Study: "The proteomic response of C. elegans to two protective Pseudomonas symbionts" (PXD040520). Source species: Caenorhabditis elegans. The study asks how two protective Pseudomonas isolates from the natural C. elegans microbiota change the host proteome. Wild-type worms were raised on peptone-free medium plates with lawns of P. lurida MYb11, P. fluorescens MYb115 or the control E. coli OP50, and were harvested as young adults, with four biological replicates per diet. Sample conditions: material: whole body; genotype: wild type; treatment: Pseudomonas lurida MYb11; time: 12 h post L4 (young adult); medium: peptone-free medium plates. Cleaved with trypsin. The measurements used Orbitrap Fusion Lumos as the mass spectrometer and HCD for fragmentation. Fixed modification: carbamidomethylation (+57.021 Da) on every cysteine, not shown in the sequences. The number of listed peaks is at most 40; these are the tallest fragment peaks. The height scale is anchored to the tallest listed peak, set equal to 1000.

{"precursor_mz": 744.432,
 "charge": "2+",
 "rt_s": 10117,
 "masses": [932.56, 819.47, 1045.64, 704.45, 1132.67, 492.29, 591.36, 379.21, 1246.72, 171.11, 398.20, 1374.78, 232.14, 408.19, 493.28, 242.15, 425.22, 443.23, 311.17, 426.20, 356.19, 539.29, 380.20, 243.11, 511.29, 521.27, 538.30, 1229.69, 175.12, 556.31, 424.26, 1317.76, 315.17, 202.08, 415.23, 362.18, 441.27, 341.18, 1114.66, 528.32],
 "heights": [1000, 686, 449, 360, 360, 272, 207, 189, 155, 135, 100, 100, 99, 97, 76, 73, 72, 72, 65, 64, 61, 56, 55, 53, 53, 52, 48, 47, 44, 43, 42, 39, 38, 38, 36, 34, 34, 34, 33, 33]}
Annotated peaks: {"175.12": "y1", "232.14": "y2", "379.21": "y3", "492.29": "y4", "591.36": "y5", "704.45": "y6", "819.47": "y7", "932.56": "y8", "1045.64": "y9", "1132.67": "y10", "1246.72": "y11", "1317.76": "y12", "1374.78": "y13", "171.11": "b2", "242.15": "b3", "356.19": "b4", "443.23": "b5", "556.31": "b6", "362.18": "y3-NH3", "1114.66": "y10-H2O", "1229.69": "y11-NH3", "425.22": "b5-H2O", "426.20": "b5-NH3", "538.30": "b6-H2O", "539.29": "b6-NH3", "415.23": "a5", "528.32": "a6", "202.08": "int. NS", "243.11": "int. GAN", "315.17": "int. NSL", "441.27": "int. LDLV"}
Proposed peptides:
1) LGANSLLDLVIFGR, very high
Bonds covered: 13 of 13